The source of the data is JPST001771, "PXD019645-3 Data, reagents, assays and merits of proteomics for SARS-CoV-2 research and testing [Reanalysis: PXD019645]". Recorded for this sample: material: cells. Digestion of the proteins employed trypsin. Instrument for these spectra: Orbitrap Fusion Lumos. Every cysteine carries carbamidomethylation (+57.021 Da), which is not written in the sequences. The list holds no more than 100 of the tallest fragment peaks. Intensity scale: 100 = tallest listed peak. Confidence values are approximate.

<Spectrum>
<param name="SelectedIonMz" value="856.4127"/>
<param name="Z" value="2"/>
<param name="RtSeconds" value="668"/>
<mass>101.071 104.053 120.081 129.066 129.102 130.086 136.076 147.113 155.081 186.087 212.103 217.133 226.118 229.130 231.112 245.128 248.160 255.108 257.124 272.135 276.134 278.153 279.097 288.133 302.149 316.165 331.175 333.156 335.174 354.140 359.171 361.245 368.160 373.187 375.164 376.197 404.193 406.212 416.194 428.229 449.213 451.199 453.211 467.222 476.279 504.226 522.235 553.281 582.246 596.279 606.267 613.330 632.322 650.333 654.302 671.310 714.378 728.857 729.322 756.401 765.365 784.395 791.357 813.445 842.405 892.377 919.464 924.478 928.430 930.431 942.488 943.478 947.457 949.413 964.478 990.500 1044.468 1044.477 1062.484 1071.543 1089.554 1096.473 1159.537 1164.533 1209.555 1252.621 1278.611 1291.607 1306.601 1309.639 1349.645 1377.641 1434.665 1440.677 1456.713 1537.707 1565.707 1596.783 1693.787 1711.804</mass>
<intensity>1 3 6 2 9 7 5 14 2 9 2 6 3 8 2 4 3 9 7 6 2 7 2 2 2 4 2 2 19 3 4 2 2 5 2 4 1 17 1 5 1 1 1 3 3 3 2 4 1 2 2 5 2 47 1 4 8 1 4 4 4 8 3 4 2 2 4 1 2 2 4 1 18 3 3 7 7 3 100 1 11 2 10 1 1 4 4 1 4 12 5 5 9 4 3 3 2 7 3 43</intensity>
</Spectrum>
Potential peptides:
#1 DRPQSSIYDPFAGMK [0.99]
PTMs: none | Formula: C75H114N20O24S | Theoretical neutral mass: 1710.8036 Da | Precursor error: +4.3 ppm | Explained intensity: 71% | Bond coverage: 11 of 14 | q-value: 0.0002
Fragment matches: 101.071 (Q immonium), 104.053 (M immonium), 120.081 (F immonium), 129.066 (int(AG)), 129.102 (y1-18), 130.086 (y1-17), 136.076 (Y immonium), 147.113 (y1), 217.133 (int(PF-28)), 226.118 (int(PQ)), 245.128 (int(PF)), 255.108 (b2-17), 272.135 (b2), 276.134 (int(FAG)), 278.153 (y2), 279.097 (int(YD)), 316.165 (int(PFA)), 335.174 (y3), 373.187 (int(PFAG)), 406.212 (y4), 504.226 (int(PFAGM)), 553.281 (y5), 650.333 (y6), 671.310 (b6), 756.401 (a7), 765.365 (y7), 784.395 (b7), 919.464 (a8), 928.430 (y8), 930.431 (b8-17), 947.457 (b8), 1044.477 (b9-18), 1062.484 (b9), 1159.537 (b10), 1278.611 (a11), 1306.601 (b11), 1349.645 (a12), 1377.641 (b12), 1434.665 (b13), 1440.677 (y13), 1537.707 (a14), 1565.707 (b14), 1596.783 (y14), 1711.804 (parent)